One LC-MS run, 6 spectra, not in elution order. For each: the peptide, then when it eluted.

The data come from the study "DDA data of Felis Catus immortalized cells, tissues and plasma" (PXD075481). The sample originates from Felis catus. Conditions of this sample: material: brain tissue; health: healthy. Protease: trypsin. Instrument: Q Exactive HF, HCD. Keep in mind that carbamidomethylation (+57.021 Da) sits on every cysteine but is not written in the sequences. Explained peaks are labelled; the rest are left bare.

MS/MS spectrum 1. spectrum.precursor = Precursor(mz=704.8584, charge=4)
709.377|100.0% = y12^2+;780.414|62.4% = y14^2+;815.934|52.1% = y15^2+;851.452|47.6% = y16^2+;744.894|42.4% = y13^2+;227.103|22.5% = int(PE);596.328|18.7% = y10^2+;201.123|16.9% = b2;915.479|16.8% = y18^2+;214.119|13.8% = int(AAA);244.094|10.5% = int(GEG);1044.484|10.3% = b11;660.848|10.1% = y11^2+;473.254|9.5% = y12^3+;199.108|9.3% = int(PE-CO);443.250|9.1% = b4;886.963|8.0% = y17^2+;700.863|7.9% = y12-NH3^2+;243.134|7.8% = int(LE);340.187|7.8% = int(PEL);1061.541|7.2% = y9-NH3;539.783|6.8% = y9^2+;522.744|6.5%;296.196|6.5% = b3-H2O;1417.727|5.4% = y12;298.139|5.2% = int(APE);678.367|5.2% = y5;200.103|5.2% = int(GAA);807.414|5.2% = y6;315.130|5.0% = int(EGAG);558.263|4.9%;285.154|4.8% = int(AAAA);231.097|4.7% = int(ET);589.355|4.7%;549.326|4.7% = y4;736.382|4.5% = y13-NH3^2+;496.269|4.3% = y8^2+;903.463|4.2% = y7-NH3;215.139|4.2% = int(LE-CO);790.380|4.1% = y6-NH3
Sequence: LSLETEGAGEGAAAAAPELSALEEAFRR (99%)
Eluted at 118.6 min

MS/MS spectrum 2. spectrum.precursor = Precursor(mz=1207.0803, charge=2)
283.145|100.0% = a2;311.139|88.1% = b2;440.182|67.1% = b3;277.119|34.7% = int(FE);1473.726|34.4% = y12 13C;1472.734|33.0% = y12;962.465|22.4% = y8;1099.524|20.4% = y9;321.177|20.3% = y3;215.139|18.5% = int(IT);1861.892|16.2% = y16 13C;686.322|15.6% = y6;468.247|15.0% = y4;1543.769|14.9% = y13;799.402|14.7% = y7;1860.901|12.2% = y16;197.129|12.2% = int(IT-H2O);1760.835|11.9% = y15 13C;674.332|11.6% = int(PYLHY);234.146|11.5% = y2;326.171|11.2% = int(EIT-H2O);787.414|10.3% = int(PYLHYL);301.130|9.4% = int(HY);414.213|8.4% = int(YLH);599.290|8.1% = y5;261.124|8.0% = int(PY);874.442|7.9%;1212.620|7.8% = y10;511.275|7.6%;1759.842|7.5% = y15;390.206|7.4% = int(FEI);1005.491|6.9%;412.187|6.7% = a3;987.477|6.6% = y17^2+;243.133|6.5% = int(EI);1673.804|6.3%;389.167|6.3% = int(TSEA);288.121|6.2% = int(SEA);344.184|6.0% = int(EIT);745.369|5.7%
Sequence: YFEITSEAPYLHYLSMFSSK (99%)
Eluted at 127.7 min

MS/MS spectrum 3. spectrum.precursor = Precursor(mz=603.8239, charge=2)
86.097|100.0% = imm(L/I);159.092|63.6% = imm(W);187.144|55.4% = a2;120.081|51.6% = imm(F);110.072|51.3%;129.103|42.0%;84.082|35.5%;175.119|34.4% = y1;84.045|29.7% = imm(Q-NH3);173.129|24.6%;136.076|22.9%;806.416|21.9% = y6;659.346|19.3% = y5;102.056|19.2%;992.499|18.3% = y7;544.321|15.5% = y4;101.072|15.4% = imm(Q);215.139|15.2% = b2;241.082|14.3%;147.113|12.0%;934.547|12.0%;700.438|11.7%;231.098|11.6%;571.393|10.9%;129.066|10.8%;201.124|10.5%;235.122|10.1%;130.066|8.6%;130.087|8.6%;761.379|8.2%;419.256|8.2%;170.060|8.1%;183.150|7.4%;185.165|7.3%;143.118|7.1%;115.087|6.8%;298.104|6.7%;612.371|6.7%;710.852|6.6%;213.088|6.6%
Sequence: TLWFDLQQR (99%)
Eluted at 79.3 min

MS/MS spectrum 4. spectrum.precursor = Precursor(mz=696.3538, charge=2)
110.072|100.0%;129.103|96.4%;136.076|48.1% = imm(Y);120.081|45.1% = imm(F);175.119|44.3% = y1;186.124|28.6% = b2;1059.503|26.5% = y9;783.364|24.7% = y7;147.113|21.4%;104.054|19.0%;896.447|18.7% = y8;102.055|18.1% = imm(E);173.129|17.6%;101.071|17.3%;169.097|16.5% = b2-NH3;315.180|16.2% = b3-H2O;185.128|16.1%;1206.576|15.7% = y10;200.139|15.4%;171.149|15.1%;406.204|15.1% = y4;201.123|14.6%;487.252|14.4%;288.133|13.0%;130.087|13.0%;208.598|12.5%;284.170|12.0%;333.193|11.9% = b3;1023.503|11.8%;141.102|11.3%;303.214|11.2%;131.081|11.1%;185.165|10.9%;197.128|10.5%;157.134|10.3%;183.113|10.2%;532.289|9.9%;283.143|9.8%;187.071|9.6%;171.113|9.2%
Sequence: GKFYLTFEGSSR (99%)
Eluted at 54.6 min

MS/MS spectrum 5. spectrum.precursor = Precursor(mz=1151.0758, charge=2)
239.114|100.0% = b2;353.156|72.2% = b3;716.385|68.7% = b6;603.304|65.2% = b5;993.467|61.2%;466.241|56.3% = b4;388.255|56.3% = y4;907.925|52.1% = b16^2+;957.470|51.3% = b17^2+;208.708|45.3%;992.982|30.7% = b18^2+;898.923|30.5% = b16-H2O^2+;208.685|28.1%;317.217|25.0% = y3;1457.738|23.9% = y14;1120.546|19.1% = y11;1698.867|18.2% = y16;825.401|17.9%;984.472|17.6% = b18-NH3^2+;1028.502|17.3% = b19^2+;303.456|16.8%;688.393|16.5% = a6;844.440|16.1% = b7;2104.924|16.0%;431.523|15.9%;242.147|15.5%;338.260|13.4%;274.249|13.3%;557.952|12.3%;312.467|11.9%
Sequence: THNLHIQSHISENSSEVAAVK (99%)
Eluted at 33.1 min

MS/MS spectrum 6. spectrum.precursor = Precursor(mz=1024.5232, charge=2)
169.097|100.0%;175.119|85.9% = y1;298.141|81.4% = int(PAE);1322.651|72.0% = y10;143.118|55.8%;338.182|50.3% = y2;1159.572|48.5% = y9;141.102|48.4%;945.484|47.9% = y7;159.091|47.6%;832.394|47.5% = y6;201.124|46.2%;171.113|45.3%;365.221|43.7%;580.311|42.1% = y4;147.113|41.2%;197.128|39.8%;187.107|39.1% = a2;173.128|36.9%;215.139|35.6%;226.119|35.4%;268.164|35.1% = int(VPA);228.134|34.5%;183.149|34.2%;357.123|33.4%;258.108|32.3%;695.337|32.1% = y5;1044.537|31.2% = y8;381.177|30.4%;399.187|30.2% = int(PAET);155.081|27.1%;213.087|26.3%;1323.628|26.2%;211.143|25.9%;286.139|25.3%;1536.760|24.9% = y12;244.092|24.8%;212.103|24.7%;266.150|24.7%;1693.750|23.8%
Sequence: DVPAETLYDVLHDIEYR (99%)
Eluted at 138.8 min